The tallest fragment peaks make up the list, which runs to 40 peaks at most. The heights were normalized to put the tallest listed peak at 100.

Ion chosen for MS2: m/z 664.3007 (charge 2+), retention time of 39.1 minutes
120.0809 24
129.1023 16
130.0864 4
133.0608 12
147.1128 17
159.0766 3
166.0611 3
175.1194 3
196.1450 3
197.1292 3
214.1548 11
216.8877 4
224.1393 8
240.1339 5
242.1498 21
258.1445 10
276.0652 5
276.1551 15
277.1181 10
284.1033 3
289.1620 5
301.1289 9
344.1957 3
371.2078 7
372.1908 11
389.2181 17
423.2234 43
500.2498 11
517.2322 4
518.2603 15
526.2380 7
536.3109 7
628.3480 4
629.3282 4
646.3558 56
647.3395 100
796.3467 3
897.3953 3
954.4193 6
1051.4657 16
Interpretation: no reliable match
Precursor neutral mass: 1326.587 Da

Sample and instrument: Derived from Homo sapiens. Sample details: material: brain tissue; clinical group: idiopathic Parkinson's disease. The enzyme used for digestion was trypsin. Instrument: Q Exactive HF (fragmentation by HCD).